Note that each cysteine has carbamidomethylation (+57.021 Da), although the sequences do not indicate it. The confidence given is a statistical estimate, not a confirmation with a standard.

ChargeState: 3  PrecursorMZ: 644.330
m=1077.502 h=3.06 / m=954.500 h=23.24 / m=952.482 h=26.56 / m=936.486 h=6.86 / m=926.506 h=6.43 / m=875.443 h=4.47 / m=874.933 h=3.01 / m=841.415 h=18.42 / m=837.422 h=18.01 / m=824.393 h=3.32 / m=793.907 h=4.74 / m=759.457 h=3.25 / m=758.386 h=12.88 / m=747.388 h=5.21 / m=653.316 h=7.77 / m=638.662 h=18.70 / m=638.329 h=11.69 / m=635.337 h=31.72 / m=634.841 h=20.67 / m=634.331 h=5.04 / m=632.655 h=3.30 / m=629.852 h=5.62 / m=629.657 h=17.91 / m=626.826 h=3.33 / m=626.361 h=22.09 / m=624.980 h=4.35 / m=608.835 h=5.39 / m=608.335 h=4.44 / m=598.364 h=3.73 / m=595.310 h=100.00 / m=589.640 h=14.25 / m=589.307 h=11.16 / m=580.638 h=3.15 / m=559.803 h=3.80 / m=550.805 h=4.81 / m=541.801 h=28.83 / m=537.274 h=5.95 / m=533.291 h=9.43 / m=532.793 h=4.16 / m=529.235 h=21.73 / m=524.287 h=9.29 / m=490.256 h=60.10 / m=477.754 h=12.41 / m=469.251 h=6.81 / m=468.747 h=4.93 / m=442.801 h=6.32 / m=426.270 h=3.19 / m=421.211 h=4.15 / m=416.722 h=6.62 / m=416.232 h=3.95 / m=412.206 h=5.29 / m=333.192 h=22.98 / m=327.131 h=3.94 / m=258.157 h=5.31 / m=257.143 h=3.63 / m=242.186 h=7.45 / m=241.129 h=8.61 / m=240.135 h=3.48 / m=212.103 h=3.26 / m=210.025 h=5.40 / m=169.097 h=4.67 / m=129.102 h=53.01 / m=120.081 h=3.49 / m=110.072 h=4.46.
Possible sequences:
  TRSAPLPNDSQARSGARF: 0.90
PTMs: none | Chemical formula: C80H131N29O27 | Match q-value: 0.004 | Protein's organism: Homo sapiens | Precursor neutral mass: 1929.968 Da
Identified fragments: y5 = 537.274, y9++ = 490.256, y12++ = 653.316, y14++ = 758.386, y15++ = 793.907, y16++ = 837.422, b2 = 258.157, b5++ = 257.143, b6 = 626.361, b9 = 952.482, y7-NH3 = 747.388, y8-NH3 = 875.443, y10-NH3 = 1077.502, b2-NH3 = 241.129, b17-NH3++ = 874.933, a6 = 598.364, prec-H2O+++ = 638.329, prec-NH3+++ = 638.662, internal-PND = 327.131, Imm-F = 120.081

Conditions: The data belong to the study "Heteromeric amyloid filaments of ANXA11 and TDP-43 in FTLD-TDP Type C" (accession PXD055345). The material is from Homo sapiens. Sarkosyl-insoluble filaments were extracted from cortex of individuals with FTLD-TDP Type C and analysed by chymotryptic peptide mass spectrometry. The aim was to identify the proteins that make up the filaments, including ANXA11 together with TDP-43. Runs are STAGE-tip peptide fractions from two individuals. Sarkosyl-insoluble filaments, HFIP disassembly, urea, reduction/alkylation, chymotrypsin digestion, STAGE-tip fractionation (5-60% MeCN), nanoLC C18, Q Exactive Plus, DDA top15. The sample: material: prefrontal cortex, sarkosyl-insoluble filament extract; clinical group: FTLD-TDP type C; extract: sarkosyl-insoluble, chymotrypsin digest; fraction: 3. Cleaved with chymotrypsin. The instrument was Q Exactive Plus, and the fragmentation method was HCD.